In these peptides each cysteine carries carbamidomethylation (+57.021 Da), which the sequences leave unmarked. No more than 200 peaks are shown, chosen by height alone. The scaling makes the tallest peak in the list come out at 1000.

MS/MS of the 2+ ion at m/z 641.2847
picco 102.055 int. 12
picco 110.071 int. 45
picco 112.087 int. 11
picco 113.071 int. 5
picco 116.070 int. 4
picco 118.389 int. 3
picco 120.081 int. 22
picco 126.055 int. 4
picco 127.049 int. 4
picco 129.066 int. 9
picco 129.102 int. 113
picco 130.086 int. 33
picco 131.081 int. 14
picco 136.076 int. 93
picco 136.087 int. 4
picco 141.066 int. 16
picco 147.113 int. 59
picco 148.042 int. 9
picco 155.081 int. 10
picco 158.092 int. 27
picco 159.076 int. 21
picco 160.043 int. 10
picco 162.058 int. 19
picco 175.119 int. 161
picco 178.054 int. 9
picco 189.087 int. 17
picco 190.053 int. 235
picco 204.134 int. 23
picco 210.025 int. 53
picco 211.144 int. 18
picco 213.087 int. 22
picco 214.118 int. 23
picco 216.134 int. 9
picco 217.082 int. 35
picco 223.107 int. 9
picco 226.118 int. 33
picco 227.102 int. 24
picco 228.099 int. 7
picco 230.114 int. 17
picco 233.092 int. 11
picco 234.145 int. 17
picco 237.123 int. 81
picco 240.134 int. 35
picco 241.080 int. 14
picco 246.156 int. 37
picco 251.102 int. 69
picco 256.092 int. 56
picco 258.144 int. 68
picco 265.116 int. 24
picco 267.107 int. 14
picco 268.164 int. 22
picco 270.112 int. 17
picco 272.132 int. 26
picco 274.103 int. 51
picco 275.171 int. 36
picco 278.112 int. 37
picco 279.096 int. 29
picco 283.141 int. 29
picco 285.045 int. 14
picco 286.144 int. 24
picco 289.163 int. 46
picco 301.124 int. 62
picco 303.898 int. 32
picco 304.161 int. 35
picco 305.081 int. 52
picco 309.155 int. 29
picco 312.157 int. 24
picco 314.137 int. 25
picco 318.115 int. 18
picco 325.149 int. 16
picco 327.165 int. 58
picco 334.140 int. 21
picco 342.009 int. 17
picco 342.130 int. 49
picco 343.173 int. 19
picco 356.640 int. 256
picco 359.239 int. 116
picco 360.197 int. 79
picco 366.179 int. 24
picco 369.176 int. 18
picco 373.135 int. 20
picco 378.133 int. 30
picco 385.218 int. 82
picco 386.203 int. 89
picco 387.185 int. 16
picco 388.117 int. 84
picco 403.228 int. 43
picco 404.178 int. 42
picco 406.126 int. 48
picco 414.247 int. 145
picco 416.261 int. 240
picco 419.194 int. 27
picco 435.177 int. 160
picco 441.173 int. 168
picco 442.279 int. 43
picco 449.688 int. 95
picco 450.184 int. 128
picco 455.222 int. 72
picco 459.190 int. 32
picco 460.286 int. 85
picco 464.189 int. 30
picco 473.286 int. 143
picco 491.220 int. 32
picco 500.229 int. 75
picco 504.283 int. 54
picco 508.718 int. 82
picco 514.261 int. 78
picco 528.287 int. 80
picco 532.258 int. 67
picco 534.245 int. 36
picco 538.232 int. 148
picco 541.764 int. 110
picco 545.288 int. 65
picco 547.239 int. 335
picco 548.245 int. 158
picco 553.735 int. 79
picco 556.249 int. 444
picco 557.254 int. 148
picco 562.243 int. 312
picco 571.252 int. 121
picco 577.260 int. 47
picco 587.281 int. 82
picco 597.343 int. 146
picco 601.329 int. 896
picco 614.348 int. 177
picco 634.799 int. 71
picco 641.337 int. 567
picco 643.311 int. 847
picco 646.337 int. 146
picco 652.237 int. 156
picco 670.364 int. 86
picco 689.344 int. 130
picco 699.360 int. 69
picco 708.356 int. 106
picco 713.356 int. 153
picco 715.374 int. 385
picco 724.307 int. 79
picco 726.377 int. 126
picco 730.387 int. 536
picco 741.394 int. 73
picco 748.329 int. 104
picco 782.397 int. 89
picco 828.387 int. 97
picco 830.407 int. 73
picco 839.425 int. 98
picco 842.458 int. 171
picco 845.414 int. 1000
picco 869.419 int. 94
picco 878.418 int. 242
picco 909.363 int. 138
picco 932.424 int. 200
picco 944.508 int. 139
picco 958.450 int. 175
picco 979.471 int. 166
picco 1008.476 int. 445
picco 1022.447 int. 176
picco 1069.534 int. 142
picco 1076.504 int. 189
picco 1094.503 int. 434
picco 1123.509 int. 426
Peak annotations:
845.414  y7
730.387  y6
1008.476  y8
1123.509  y9
175.119  y1
713.356  y6-17
473.286  y4
828.387  y7-17
136.076  Y immonium
360.197  y3
553.735  y9-17^2
256.092  b3-18
274.103  b3
289.163  y2
158.092  y1-17
272.132  y2-17
159.076  b2
373.135  int DQE
343.173  y3-17
141.066  b2-18
131.081  a2
102.055  E immonium
112.087  R-17 immonium
Leading candidate: ASDYDQELANR
How sure: confident
Alternatives: none in contention
Modifications: none | Monoisotopic mass: 1280.5633 Da | Precursor error: -6.6 ppm | Explained intensity: 21% | From protein: Uncharacterized protein (PPAR00522_LOCUS21450, A0A7S0VSX0) | Measured neutral mass: 1280.555 Da

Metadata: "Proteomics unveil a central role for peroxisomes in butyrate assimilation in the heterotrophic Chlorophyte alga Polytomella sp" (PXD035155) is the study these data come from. Organism of origin: Polytomella sp. SAG 198.80. The sample: strain: SAG 198.80; material: cells; medium: HAP medium with acetate (1 gC/L); time: exponential growth phase. Peptides were generated by digestion with trypsin. The mass spectrometer used for acquisition was Q Exactive HF.